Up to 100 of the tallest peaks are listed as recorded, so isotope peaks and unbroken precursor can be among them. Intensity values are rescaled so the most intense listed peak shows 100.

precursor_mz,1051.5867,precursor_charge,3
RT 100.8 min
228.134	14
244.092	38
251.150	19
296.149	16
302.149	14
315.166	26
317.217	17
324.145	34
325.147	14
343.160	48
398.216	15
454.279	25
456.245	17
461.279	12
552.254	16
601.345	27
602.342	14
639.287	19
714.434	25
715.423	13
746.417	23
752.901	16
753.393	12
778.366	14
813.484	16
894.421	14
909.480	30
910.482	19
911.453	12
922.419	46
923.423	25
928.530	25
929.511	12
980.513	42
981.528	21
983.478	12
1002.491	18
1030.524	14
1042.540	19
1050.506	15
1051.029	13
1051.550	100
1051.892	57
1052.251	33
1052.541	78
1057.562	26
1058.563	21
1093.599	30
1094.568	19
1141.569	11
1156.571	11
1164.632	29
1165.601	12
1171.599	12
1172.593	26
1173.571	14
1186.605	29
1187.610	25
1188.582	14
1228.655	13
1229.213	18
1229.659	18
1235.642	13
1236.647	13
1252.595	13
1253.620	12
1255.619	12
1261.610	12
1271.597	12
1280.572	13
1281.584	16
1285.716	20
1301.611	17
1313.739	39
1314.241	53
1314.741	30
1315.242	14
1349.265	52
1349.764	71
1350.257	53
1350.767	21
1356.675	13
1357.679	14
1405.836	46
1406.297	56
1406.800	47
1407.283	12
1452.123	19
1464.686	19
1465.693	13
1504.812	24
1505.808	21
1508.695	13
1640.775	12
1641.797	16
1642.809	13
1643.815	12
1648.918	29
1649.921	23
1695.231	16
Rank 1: DAGVIAGLNVLRIINEPTAAAIAYGLDRTGK
How sure: 90%
Mods: none | Formula: C139H234N40O43 | Theoretical neutral mass: 3151.7353 Da | Backbone bonds with an ion: 12 of 30 | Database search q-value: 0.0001 | Order not fixed by the main ion series: D1-G3, G7-I14, N15-E16, P17-A20, G25-D27, R28-K31
Labelled peaks: 228.13 is AGV internal, 244.09 is b3, 315.17 is a4, 343.16 is b4, 456.25 is b5, 461.28 is y4, 746.42 is y7, 752.90 is y15^2+, 909.48 is y8, 910.48 is y8 iso1, 980.51 is y9, 1093.60 is y10, 1164.63 is y11, 1313.74 is y25^2+, 1314.24 is y25^2+ iso1, 1314.74 is y25^2+ iso2, 1315.24 is y25^2+ iso3, 1349.27 is y26^2+, 1349.76 is y26^2+ iso1, 1350.26 is y26^2+ iso2, 1350.77 is y26^2+ iso3, 1405.84 is b14, 1504.81 is y15, 1505.81 is y15 iso1, 1648.92 is b16, 1649.92 is b16 iso1

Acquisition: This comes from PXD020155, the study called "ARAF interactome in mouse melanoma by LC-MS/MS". The sample was prepared from Mus musculus. Sample conditions: strain: NRAS-mutated mouse melanoma cells; material: cultured melanoma cells; medium: HAM F-12 with 10% fetal bovine serum; extract: anti-ARAF immunoprecipitation, on-bead tryptic digest. Peptides were produced with trypsin as the protease. Spectra from Q Exactive HF-X, fragmentation method HCD.